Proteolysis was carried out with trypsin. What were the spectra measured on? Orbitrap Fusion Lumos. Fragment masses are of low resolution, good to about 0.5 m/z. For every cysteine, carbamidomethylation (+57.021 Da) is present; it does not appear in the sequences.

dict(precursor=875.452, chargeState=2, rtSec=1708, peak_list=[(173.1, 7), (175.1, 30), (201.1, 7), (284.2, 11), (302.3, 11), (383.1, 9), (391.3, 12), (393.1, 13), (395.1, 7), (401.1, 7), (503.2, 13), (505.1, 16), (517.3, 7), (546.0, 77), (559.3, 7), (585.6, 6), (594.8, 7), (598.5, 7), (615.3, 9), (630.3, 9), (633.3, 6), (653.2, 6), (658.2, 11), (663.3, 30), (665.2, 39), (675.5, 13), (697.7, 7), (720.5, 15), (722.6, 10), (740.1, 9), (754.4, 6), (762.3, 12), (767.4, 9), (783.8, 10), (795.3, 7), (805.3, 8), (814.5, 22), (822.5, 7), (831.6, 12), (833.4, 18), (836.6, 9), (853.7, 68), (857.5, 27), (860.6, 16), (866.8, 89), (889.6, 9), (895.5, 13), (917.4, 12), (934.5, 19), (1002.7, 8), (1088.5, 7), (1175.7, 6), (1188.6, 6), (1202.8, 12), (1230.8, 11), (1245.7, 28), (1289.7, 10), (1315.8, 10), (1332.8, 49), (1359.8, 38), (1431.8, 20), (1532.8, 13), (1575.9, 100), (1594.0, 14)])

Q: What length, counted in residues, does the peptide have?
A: A total of 16 residues.

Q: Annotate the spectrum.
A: 175.1 -> y1 +R, 391.3 -> y3 +TD, 633.3 -> y5 +IE, 720.5 -> y6 +S, 833.4 -> y7 +I, 934.5 -> y8 +T, 546.0 -> y9++ +R, 675.5 -> y12++ +SGD, 201.1 -> b2 +SL, 302.3 -> b3 +T, 401.1 -> b4 +V, 917.4 -> b9, 559.3 -> b11++ +IS, 1230.8 -> b12 +I, 1359.8 -> b13 +E, 1575.9 -> b15 +TD, 503.2 -> y4-NH3, 615.3 -> y5-H2O, 1188.6 -> y10-NH3, 1245.7 -> y11-NH3, 1332.8 -> y12-NH3, 1431.8 -> y13-NH3, 1532.8 -> y14-NH3, 284.2 -> b3-H2O, 383.1 -> b4-H2O, 173.1 -> a2, 517.3 -> a6, 889.6 -> a9, 1002.7 -> a10, 1202.8 -> a12, 866.8 -> prec-H2O++

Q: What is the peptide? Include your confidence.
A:
1. SLTVSGDRTISIETDR (very strong)

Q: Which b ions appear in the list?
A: b2, b3, b4, b9, b11, b12, b13 and b15.